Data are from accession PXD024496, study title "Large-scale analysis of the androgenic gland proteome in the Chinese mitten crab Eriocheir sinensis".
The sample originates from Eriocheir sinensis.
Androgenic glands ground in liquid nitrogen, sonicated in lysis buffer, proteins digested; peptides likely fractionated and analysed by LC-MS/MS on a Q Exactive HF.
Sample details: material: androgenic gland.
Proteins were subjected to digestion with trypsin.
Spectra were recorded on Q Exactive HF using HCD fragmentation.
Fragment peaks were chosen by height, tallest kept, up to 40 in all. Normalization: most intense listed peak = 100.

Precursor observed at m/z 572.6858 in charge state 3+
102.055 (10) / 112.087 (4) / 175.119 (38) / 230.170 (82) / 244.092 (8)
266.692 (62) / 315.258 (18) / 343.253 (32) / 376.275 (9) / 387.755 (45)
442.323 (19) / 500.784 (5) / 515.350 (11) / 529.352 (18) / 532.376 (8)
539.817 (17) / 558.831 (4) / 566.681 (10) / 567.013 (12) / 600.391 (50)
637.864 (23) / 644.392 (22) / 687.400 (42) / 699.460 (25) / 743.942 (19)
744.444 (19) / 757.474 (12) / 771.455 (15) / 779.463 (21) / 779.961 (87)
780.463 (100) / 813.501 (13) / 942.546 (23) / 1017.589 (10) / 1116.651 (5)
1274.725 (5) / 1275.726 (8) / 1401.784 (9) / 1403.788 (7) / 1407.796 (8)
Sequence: [TMT6plex]-LVSAVNEIEK[TMT6plex]R (0.99)
Modified residues: a TMT 6/10/11-plex tag on the N-terminus and a TMT 6/10/11-plex tag on K10; Chemical formula: C70[13C]8H136N18[15N]2O22; Monoisotopic mass: 1715.0347 Da; Precursor error: +0.5 ppm; Intensity explained: 66%; Residues the ladder does not order: I8-E9
Marked peaks: 102.055 is immonium E, 112.087 is immonium R-NH3, 175.119 is y1, 230.170 is cleaved tag, 244.092 is int. NE, 266.692 is y2++, 315.258 is a1, 343.253 is b1, 387.755 is y4++, 442.323 is b2, 500.784 is y6-NH3++, 515.350 is y2-NH3, 529.352 is b3, 532.376 is y2, 558.831 is y7++, 566.681 is prec-H2O+++, 567.013 is prec-NH3+++, 600.391 is b4, 637.864 is y9++, 644.392 is y3-NH3, 687.400 is y10++, 699.460 is b5, 757.474 is y4-NH3, 813.501 is b6, 942.546 is b7, 1017.589 is y6, 1116.651 is y7, 1274.725 is y9